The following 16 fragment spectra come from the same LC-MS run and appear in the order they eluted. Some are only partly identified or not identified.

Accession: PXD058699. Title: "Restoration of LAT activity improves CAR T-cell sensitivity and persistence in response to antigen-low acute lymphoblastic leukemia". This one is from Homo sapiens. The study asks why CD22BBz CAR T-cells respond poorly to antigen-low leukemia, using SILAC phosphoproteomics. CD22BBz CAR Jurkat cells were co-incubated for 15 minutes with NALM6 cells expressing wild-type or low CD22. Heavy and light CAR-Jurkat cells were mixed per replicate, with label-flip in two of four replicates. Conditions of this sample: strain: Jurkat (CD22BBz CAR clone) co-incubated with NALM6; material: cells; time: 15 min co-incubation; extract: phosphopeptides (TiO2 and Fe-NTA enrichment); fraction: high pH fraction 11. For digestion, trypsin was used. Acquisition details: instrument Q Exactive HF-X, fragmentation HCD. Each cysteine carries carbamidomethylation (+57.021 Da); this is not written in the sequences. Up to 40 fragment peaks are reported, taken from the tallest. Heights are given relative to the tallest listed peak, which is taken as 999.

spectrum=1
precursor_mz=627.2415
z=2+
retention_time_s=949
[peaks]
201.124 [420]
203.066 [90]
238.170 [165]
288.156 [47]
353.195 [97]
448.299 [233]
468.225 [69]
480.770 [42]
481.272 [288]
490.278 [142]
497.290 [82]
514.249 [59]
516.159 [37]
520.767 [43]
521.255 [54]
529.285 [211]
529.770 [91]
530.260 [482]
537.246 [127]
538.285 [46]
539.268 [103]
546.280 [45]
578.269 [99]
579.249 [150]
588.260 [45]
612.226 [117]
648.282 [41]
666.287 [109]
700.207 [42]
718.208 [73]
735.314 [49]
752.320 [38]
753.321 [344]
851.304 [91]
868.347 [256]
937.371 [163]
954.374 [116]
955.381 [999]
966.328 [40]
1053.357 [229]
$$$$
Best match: SLSDSES(ph)DDSK(+4) [probable]; or SLSDS(ph)ESDDSK(+4) [unlikely]
Labelled peaks (top candidate): {"238.170": "y(2)", "353.195": "y(3)", "468.225": "y(4)", "851.304": "y(7)", "966.328": "y(8)", "1053.357": "y(9)", "201.124": "b(2)", "288.156": "b(3)", "537.246": "y(5)-H3PO4", "666.287": "y(6)-H3PO4", "753.321": "y(7)-H3PO4", "868.347": "y(8)-H3PO4", "955.381": "y(9)-H3PO4", "203.066": "internal SD"}

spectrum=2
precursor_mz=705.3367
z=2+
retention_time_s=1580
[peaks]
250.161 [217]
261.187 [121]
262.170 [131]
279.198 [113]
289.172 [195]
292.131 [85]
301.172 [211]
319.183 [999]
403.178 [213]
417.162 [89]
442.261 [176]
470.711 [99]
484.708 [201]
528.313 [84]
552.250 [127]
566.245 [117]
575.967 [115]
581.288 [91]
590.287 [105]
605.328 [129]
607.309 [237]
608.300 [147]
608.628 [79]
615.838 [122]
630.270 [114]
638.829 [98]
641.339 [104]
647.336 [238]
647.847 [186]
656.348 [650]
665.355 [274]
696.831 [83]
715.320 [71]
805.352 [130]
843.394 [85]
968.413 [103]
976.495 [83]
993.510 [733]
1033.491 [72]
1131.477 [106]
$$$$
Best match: R(+6)SS(ph)PPGHYYQK(+4) [probable]
Labelled peaks: {"279.198": "y(2)", "442.261": "y(3)", "605.328": "y(4)", "993.510": "y(8)", "250.161": "b(2)", "417.162": "b(3)", "805.352": "b(7)", "403.178": "b(7) 2+", "968.413": "b(8)", "484.708": "b(8) 2+", "1131.477": "b(9)", "566.245": "b(9) 2+", "630.270": "b(10) 2+", "261.187": "y(2)-H2O", "262.170": "y(2)-NH3", "976.495": "y(8)-NH3", "319.183": "b(3)-H3PO4", "1033.491": "b(9)-H3PO4", "581.288": "b(10)-H3PO4 2+", "656.348": "p-H3PO4 2+", "696.831": "p-NH3 2+", "292.131": "internal YQ", "715.320": "internal PPGHYY"}

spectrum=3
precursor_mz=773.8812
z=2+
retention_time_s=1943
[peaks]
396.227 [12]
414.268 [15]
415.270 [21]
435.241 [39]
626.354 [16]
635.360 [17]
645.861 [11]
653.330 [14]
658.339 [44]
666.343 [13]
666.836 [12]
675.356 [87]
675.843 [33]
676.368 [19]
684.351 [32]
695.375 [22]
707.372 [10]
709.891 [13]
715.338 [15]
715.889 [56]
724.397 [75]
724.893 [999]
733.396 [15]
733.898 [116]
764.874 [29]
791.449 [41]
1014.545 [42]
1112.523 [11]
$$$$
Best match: SAGGR(+6)PGS(ph)GPQLGTGR(+6) [probable]
Labelled peaks: {"396.227": "y(4)", "791.449": "y(8)", "1112.523": "y(11)", "666.343": "y(13) 2+", "435.241": "b(5)", "1014.545": "y(11)-H3PO4", "645.861": "y(14)-H3PO4 2+", "658.339": "b(8)-H3PO4", "724.893": "p-H3PO4 2+", "764.874": "p-H2O 2+"}

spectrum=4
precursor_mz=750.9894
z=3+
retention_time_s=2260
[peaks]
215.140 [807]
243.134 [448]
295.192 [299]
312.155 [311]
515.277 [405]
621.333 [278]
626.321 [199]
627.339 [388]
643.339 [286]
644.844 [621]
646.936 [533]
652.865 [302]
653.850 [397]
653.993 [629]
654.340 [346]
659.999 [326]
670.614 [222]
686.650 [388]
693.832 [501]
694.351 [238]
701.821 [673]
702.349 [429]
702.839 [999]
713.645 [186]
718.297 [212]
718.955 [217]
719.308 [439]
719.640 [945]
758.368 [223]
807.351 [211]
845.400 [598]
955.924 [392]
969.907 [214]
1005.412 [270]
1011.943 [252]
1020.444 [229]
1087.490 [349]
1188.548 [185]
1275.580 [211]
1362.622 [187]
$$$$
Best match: LES(ph)IDNHSSTGGQSDQGYGSK(+4) [probable]; or LESIDNHS(ph)STGGQSDQGYGSK(+4) [unlikely]
Labelled peaks (top candidate): {"295.192": "y(3)", "515.277": "y(5)", "643.339": "y(6)", "758.368": "y(7)", "845.400": "y(8)", "1087.490": "y(11)", "1188.548": "y(12)", "1275.580": "y(13)", "1362.622": "y(14)", "807.351": "y(16) 2+", "243.134": "b(2)", "955.924": "y(19)-H3PO4 2+", "1020.444": "y(20)-H3PO4 2+", "312.155": "b(3)-H3PO4", "215.140": "a(2)"}

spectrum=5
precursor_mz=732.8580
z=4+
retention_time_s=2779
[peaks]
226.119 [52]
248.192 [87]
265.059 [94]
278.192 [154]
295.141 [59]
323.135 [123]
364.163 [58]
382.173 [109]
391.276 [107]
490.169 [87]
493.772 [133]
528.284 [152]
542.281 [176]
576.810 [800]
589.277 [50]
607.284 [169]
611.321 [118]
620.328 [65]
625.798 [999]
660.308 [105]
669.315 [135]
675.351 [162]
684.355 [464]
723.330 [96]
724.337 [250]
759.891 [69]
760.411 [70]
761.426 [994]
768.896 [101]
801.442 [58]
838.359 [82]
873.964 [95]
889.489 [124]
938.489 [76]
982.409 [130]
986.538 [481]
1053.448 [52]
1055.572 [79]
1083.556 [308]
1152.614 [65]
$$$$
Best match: VTQQEK(+4)T(ph)PPPR(+6)PSPLEAGSDGCEEPK(+4) [possible]; or VTQQEK(+4)TPPPR(+6)PS(ph)PLEAGSDGCEEPK(+4) [unlikely]; or VT(ph)QQEK(+4)TPPPR(+6)PSPLEAGSDGCEEPK(+4) [unlikely]
Labelled peaks (top candidate): {"248.192": "y(2)", "723.330": "y(6)", "838.359": "y(7)", "982.409": "y(9)", "1053.448": "y(10)", "768.896": "b(13) 2+", "873.964": "b(15) 2+", "938.489": "b(16) 2+", "801.442": "b(7)-H3PO4", "759.891": "b(13)-H2O 2+", "889.489": "b(16)-H3PO4 2+"}

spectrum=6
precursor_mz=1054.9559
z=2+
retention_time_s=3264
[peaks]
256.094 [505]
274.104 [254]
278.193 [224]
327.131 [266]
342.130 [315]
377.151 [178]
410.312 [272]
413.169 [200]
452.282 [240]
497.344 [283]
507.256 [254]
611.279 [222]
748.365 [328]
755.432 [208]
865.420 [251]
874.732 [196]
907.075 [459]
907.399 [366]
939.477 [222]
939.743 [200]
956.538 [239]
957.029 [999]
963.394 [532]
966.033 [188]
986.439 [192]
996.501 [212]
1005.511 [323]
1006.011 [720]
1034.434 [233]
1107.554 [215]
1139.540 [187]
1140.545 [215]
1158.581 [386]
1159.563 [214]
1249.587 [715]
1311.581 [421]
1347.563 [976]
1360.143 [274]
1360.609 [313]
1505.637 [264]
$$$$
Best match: VASM(ox)AQSAPSEAPSCS(ph)PFGK(+4) [likely]; or VASM(ox)AQSAPSEAPS(ph)CSPFGK(+4) [unlikely]
Labelled peaks (top candidate): {"452.282": "y(4)", "963.394": "y(8)", "1034.434": "y(9)", "1347.563": "y(12)", "1505.637": "y(14)", "865.420": "y(8)-H3PO4", "1249.587": "y(12)-H3PO4", "377.151": "internal ASM(ox)A"}

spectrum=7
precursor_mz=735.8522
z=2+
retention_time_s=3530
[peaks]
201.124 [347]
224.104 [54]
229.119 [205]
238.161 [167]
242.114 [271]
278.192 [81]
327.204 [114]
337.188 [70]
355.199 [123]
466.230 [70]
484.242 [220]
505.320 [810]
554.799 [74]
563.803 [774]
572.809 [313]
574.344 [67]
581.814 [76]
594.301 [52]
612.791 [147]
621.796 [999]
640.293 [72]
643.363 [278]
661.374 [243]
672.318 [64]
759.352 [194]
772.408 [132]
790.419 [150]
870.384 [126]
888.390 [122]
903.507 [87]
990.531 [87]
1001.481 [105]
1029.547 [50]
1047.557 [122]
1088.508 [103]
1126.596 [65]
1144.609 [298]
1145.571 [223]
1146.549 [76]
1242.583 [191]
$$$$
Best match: VEPGSLESS(ph)PGLGR(+6) [confident]
Labelled peaks: {"238.161": "y(2)", "505.320": "y(5)", "672.318": "y(6)", "759.352": "y(7)", "888.390": "y(8)", "1001.481": "y(9)", "1088.508": "y(10)", "1242.583": "y(12)", "621.796": "y(12) 2+", "229.119": "b(2)", "574.344": "y(6)-H3PO4", "661.374": "y(7)-H3PO4", "790.419": "y(8)-H3PO4", "870.384": "y(8)-H2O", "903.507": "y(9)-H3PO4", "990.531": "y(10)-H3PO4", "1047.557": "y(11)-H3PO4", "1144.609": "y(12)-H3PO4", "572.809": "y(12)-H3PO4 2+", "612.791": "y(12)-H2O 2+", "201.124": "a(2)", "224.104": "internal PGS-H2O", "242.114": "internal PGS", "355.199": "internal PGSL", "484.242": "internal PGSLE"}

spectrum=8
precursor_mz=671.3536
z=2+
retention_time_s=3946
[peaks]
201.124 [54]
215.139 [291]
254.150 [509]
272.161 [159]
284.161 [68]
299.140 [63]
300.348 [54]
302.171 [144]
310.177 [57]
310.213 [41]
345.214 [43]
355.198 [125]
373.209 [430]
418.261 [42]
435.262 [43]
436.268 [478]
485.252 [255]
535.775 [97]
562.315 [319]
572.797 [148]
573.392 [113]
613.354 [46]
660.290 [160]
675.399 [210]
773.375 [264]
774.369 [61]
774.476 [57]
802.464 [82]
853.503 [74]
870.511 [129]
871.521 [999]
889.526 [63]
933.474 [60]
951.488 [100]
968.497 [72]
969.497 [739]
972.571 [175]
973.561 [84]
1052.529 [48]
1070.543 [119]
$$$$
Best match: ASITPVLGS(ph)PSTK(+4) [probable]
Labelled peaks: {"436.268": "y(4)", "660.290": "y(6)", "773.375": "y(7)", "969.497": "y(9)", "485.252": "y(9) 2+", "1070.543": "y(10)", "535.775": "y(10) 2+", "272.161": "b(3)", "373.209": "b(4)", "418.261": "y(4)-H2O", "562.315": "y(6)-H3PO4", "675.399": "y(7)-H3PO4", "871.521": "y(9)-H3PO4", "951.488": "y(9)-H2O", "972.571": "y(10)-H3PO4", "1052.529": "y(10)-H2O", "254.150": "b(3)-H2O", "355.198": "b(4)-H2O", "345.214": "a(4)", "201.124": "internal SI", "215.139": "internal IT", "284.161": "internal SIT-H2O", "302.171": "internal SIT", "310.213": "internal PVL"}

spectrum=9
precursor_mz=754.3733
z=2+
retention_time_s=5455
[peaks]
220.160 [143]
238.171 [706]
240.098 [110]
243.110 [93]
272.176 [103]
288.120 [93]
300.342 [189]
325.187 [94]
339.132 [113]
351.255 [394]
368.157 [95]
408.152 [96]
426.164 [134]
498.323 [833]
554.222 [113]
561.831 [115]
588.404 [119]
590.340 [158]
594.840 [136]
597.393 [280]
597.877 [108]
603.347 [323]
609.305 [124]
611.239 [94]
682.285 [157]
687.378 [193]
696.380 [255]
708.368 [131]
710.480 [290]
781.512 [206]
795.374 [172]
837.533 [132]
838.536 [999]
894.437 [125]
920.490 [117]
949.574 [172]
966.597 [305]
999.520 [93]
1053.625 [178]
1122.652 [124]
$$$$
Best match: ADTS(ph)SQGALVFLSK(+4) [probable]
Labelled peaks: {"238.171": "y(2)", "351.255": "y(3)", "498.323": "y(4)", "597.393": "y(5)", "710.480": "y(6)", "781.512": "y(7)", "838.536": "y(8)", "966.597": "y(9)", "1053.625": "y(10)", "288.120": "b(3)", "220.160": "y(2)-H2O", "949.574": "y(9)-NH3", "1122.652": "y(11)-H3PO4", "561.831": "y(11)-H3PO4 2+"}

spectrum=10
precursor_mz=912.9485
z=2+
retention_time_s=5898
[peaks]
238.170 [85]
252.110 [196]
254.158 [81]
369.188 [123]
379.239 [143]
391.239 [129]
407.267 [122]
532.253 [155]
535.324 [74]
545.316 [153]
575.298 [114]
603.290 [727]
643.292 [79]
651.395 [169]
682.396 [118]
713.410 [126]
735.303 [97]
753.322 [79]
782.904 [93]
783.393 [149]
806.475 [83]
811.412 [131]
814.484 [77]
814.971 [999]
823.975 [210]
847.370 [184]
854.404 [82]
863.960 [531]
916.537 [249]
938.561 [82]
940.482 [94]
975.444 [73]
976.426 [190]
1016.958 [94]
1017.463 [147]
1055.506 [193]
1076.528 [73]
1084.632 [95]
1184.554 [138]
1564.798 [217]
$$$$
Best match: R(+6)IDFIPVS(ph)PAPS(ph)PTR(+6) [probable]
Labelled peaks: {"379.239": "y(3)", "643.292": "y(5)", "391.239": "b(3)", "651.395": "b(5)", "545.316": "y(5)-H3PO4", "713.410": "y(7)-H3PO4", "1076.528": "y(10)-H3PO4", "1564.798": "y(14)-H3PO4", "782.904": "y(14)-H3PO4 2+", "916.537": "b(8)-H3PO4", "1084.632": "b(10)-H3PO4", "863.960": "p-H3PO4 2+"}

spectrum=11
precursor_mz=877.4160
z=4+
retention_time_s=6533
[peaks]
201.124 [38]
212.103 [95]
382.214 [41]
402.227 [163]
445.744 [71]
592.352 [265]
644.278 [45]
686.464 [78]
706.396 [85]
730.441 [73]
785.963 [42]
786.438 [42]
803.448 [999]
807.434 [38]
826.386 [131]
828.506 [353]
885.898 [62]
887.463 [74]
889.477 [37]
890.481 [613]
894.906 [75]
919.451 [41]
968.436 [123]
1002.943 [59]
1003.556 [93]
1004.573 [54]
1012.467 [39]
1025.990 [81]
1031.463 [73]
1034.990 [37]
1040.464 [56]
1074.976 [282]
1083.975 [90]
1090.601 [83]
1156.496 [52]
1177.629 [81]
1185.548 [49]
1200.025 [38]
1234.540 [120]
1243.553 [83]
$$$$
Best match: NSFAHSLS(ph)PTLEHSSLFSGSYSSLSPNPLNSR(+6) [likely]; or NSFAHSLSPTLEHS(ph)SLFSGSYSSLSPNPLNSR(+6) [unlikely]
Labelled peaks (top candidate): {"382.214": "y(3)", "592.352": "y(5)", "706.396": "y(6)", "803.448": "y(7)", "402.227": "y(7) 2+", "890.481": "y(8)", "445.744": "y(8) 2+", "1003.556": "y(9)", "1090.601": "y(10)", "1177.629": "y(11)", "644.278": "b(6)", "894.906": "b(16) 2+", "968.436": "b(17) 2+", "1040.464": "b(19) 2+", "1083.975": "b(20) 2+", "826.386": "b(8)-H3PO4", "885.898": "b(16)-H2O 2+", "919.451": "b(17)-H3PO4 2+", "1002.943": "b(18)-H2O 2+", "1031.463": "b(19)-H2O 2+", "1034.990": "b(20)-H3PO4 2+", "1074.976": "b(20)-H2O 2+", "1156.496": "b(21)-H2O 2+", "1200.025": "b(22)-H2O 2+", "201.124": "internal SL", "212.103": "internal PN"}

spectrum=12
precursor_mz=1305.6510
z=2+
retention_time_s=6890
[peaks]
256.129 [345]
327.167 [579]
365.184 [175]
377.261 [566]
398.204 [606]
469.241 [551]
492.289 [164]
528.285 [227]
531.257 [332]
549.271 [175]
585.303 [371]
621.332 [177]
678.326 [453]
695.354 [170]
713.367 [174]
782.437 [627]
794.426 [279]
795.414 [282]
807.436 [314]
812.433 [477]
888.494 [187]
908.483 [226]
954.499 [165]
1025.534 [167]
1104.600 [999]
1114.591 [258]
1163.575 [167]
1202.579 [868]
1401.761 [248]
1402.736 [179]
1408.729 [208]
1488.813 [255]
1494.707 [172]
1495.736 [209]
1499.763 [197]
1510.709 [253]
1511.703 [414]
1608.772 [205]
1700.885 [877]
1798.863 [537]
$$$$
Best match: QVGPPSFVPDSPSIPVGS(ph)PNFSSVK(+4) [probable]
Labelled peaks: {"782.437": "y(7)", "1202.579": "y(11)", "1499.763": "y(14)", "1798.863": "y(17)", "1163.575": "y(22) 2+", "713.367": "b(7)", "812.433": "b(8)", "1408.729": "b(14)", "908.483": "y(9)-H3PO4", "1104.600": "y(11)-H3PO4", "1401.761": "y(14)-H3PO4", "1488.813": "y(15)-H3PO4", "1700.885": "y(17)-H3PO4", "1114.591": "y(22)-H3PO4 2+", "365.184": "b(4)-NH3", "549.271": "b(6)-NH3", "695.354": "b(7)-H2O", "794.426": "b(8)-H2O", "795.414": "b(8)-NH3", "528.285": "internal PPSFV"}

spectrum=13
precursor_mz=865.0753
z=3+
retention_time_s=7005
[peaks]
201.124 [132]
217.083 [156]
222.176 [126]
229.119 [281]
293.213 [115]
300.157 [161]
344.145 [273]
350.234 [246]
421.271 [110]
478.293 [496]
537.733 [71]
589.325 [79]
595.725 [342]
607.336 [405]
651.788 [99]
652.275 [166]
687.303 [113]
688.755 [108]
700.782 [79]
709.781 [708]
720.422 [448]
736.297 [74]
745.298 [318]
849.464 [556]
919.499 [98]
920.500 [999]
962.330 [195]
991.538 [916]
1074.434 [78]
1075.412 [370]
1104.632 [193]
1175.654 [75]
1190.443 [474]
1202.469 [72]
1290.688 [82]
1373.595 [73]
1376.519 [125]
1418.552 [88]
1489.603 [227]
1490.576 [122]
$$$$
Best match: SEDS(ph)TK(+4)DDIDLDALAAEIEGAGAAK(+4) [likely]; or SEDST(ph)K(+4)DDIDLDALAAEIEGAGAAK(+4) [unlikely]
Labelled peaks (top candidate): {"222.176": "y(2)", "293.213": "y(3)", "350.234": "y(4)", "421.271": "y(5)", "478.293": "y(6)", "607.336": "y(7)", "720.422": "y(8)", "849.464": "y(9)", "920.500": "y(10)", "991.538": "y(11)", "1104.632": "y(12)", "1175.654": "y(13)", "1290.688": "y(14)", "217.083": "b(2)", "962.330": "b(8)", "1075.412": "b(9)", "1190.443": "b(10)", "595.725": "b(10) 2+", "1418.552": "b(12)", "709.781": "b(12) 2+", "1489.603": "b(13)", "745.298": "b(13) 2+", "589.325": "y(7)-H2O", "700.782": "b(12)-H2O 2+", "736.297": "b(13)-H2O 2+", "201.124": "internal DI-CO", "229.119": "internal DI", "300.157": "internal LDA", "344.145": "internal DDI"}

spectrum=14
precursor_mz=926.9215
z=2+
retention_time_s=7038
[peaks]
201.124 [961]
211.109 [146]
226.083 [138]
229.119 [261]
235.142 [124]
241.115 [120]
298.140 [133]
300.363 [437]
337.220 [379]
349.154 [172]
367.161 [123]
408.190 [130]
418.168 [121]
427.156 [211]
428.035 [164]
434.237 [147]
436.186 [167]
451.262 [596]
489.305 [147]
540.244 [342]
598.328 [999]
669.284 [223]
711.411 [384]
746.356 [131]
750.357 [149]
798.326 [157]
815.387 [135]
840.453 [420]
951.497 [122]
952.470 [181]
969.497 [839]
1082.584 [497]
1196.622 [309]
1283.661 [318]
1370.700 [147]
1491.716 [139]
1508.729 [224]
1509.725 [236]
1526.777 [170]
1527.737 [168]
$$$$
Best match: EVS(ph)SSSNLEEIFNWK(+4) [likely]; or EVSS(ph)SSNLEEIFNWK(+4) [unlikely]
Labelled peaks (top candidate): {"337.220": "y(2)", "451.262": "y(3)", "598.328": "y(4)", "711.411": "y(5)", "840.453": "y(6)", "969.497": "y(7)", "1082.584": "y(8)", "1196.622": "y(9)", "1283.661": "y(10)", "1370.700": "y(11)", "229.119": "b(2)", "434.237": "y(3)-NH3", "951.497": "y(7)-H2O", "952.470": "y(7)-NH3", "211.109": "b(2)-H2O", "298.140": "b(3)-H3PO4", "201.124": "a(2)"}

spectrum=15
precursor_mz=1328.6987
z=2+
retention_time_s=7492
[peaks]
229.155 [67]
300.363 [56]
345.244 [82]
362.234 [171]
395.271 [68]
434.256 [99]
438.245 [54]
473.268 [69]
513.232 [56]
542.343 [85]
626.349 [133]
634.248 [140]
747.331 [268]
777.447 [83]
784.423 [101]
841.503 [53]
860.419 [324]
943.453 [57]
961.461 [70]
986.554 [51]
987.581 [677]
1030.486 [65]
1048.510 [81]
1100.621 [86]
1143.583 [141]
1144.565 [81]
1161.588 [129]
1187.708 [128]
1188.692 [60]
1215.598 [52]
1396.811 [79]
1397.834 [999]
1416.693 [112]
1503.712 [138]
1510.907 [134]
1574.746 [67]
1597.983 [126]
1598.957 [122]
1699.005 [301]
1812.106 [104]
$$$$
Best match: AYGS(ph)SGELITSLPISIPLSTVQPNK(+4) [possible]; or AYGSS(ph)GELITSLPISIPLSTVQPNK(+4) [possible]
Labelled peaks (top candidate): {"362.234": "y(3)", "777.447": "y(7)", "987.581": "y(9)", "1187.708": "y(11)", "1397.834": "y(13)", "1510.907": "y(14)", "1597.983": "y(15)", "1699.005": "y(16)", "1812.106": "y(17)", "473.268": "y(4)-NH3", "841.503": "y(16)-NH3 2+", "634.248": "b(7)-H3PO4", "747.331": "b(8)-H3PO4", "860.419": "b(9)-H3PO4", "961.461": "b(10)-H3PO4", "1048.510": "b(11)-H3PO4", "1161.588": "b(12)-H3PO4"}

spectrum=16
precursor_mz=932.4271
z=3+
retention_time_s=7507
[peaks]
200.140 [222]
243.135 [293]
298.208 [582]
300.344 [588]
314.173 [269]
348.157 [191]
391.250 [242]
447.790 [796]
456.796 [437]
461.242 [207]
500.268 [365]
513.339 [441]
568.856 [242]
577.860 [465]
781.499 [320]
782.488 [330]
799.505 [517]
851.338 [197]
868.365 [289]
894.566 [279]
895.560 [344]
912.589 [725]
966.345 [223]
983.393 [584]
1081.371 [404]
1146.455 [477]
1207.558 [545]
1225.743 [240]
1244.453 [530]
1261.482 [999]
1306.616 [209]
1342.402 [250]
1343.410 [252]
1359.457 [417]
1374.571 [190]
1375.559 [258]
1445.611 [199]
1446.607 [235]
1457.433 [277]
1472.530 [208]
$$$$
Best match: QVK(+4)PLAASLLEALDYDS(ph)S(ph)DDSDFK(+4) [probable]
Labelled peaks: {"298.208": "y(2)", "500.268": "y(4)", "1342.402": "y(10)", "1457.433": "y(11)", "799.505": "b(8)", "912.589": "b(9)", "456.796": "b(9) 2+", "513.339": "b(10) 2+", "577.860": "b(11) 2+", "1225.743": "b(12)", "966.345": "y(8)-H3PO4", "1081.371": "y(9)-H3PO4", "1244.453": "y(10)-H3PO4", "1359.457": "y(11)-H3PO4", "1472.530": "y(12)-H3PO4", "781.499": "b(8)-H2O", "391.250": "b(8)-H2O 2+", "894.566": "b(9)-H2O", "895.560": "b(9)-NH3", "447.790": "b(9)-H2O 2+", "568.856": "b(11)-H2O 2+", "200.140": "a(2)", "243.135": "internal LE", "314.173": "internal LEA", "1343.410": "y(10) isotope"}